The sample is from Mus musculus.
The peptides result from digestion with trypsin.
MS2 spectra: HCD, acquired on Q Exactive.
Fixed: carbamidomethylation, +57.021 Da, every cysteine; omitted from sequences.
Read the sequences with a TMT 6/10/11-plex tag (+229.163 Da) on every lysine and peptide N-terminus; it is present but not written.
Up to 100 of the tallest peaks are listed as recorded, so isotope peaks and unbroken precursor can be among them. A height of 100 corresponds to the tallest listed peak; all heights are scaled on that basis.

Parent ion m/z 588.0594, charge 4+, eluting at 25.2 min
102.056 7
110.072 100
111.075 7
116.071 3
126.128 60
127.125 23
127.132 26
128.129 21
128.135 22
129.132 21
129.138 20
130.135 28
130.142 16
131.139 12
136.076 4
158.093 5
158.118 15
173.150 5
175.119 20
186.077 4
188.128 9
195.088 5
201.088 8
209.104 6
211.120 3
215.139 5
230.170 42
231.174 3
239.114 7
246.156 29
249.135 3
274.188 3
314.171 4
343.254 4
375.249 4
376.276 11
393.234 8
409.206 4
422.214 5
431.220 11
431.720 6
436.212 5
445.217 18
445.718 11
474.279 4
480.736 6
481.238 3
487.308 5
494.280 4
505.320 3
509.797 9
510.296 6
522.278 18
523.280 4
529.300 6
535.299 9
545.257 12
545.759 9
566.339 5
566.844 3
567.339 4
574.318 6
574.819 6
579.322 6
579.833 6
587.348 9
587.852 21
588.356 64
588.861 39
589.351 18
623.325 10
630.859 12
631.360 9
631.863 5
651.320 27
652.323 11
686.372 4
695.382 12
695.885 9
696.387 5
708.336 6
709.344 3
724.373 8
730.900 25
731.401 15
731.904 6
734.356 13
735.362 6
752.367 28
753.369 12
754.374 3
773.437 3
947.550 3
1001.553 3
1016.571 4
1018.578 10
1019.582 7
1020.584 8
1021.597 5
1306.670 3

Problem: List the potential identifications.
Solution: {"YEETHAELEASQKEAR": "near certain"}

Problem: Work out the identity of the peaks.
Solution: 110.072 imm H; 126.128 reporter ion; 230.170 tag ion; 246.156 y2; 752.367 b4; 130.135 reporter ion; 651.320 b3; 127.132 reporter ion; 730.900 y11²⁺; 127.125 reporter ion; 128.135 reporter ion; 129.132 reporter ion; 128.129 reporter ion; 129.138 reporter ion; 175.119 y1; 445.217 b5²⁺; 522.278 b2; 130.142 reporter ion; 731.401 y11²⁺+i; 734.356 b4-H2O; 131.139 reporter ion; 630.859 y9²⁺; 545.257 b7²⁺; 695.382 y10²⁺; 753.369 b4+i; 445.718 b5²⁺+i; 652.323 b3+i; 623.325 a3; 1018.578 y7; 695.885 y10²⁺+i; 631.360 y9²⁺+i; 545.759 b7²⁺+i; 509.797 y7²⁺; 201.088 int(AE); 1020.584 y7+2i; 393.234 b1; 724.373 a4; 239.114 int(TH); 111.075 imm H+i; 102.056 imm E; 1019.582 y7+i; 731.904 y11²⁺+2i; 574.318 y8²⁺; 209.104 int(HA); 574.819 y8²⁺+i; 510.296 y7²⁺+i; 735.362 b4-H2O+i; 480.736 b6²⁺; 696.387 y10²⁺+2i; 436.212 b5-H2O²⁺; 487.308 int(KE); 631.863 y9²⁺+2i; 158.093 y1-NH3; 494.280 a2; 474.279 y6²⁺; 523.280 b2+i; 686.372 y10-H2O²⁺; 136.076 imm Y; 314.171 int(AEL); 1001.553 y7-NH3; 211.120 int(TH-CO); 481.238 b6²⁺+i; 754.374 b4+2i; 231.174 tag ion+i; 947.550 y6

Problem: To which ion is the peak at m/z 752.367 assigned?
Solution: At m/z 752.367 the ion is b4, which denotes the first 4 residues (YEET), charge 1+.